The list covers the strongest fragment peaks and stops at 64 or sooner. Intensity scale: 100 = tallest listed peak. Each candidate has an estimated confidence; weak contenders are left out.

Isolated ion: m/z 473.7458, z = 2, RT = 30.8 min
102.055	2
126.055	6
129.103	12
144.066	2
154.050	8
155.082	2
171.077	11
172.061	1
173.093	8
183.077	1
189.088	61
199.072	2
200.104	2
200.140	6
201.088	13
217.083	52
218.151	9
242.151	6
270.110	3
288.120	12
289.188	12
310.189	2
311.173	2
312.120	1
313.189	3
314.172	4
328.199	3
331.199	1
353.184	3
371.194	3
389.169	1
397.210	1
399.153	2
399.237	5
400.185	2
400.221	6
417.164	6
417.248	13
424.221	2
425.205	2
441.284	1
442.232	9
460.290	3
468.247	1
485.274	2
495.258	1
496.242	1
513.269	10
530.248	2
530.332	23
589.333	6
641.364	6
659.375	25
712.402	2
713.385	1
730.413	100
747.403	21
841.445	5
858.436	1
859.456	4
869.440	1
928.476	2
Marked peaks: {"y2+ +KA": 218.151, "y3+ +A": 289.188, "y4+ +Q": 417.248, "y5+ +I": 530.332, "y6+ +E": 659.375, "y7+ +A": 730.413, "y8+ +E": 859.456, "b2+ +SE": 217.083, "b3+ +A": 288.120, "b4+ +E": 417.164, "b5+ +I": 530.248, "y2-H2O+": 200.140, "y4-H2O+": 399.237, "y4-NH3+": 400.221, "y6-H2O+": 641.364, "y7-H2O+": 712.402, "y7-NH3+": 713.385, "y8-H2O+": 841.445, "b2-H2O+": 199.072, "b3-H2O+": 270.110, "b4-H2O+": 399.153, "a2+": 189.088, "a4+": 389.169, "EA-CO internal": 173.093, "EA-H2O internal": 183.077, "QA internal": 200.104, "EA internal": 201.088, "IQ internal": 242.151, "IQA internal": 313.189, "AEI internal": 314.172, "QAK internal": 328.199, "EIQ-H2O internal": 353.184, "EIQ internal": 371.194, "IQAK internal": 441.284, "AEIQ internal": 442.232, "E immonium": 102.055}
Interpretation: SEAEIQAKA
Est. probability: 99%
PTMs: none | Elemental formula: C39H67N11O16 | Cleavages seen: 7 of 8 | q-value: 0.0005 | Protein match: Plectin (PLEC, Q15149) | Protein positions: 1566-1574 | Organism: Homo sapiens | Order not fixed by the main ion series: K8-A9

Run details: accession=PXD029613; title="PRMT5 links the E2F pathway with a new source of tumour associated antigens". Material from Homo sapiens was analysed. Conditions of this sample: strain: HCT116; material: colon cancer cells. Which protease was used? None; the peptides were measured undigested. Instrument used: Orbitrap Fusion Lumos.